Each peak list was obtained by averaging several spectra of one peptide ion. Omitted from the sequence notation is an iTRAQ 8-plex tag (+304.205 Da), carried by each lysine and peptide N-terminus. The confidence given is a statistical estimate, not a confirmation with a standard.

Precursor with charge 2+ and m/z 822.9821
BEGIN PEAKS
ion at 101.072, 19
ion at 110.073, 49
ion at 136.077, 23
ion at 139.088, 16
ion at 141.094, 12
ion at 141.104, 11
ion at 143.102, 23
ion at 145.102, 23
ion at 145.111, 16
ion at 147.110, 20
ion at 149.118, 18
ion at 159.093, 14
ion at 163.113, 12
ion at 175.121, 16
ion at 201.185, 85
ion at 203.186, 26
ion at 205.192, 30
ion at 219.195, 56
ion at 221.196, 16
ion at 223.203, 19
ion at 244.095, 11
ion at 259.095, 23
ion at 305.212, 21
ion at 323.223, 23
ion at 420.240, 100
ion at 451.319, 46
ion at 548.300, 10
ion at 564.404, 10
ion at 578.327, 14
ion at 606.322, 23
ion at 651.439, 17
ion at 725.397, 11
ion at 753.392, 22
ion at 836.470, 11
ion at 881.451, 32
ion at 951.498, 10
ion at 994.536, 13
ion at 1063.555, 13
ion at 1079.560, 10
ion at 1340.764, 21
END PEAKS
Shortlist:
1) DWFQLSLK - secure, 99%
PTMs: only the fixed ones | Backbone bonds with an ion: 7 of 7 | Organism: Escherichia coli
Fragment matches: 420.24: b1, 451.32: y1, 881.45: b4, 606.32: b2, 753.39: b3, 305.21: tag ion, 101.07: imm Q, 651.44: y3, 578.33: a2, 159.09: imm W, 994.54: b5, 1063.56: b6-H2O, 725.40: a3, 564.40: y2

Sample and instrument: Source organism: Escherichia coli. Fragmentation: HCD.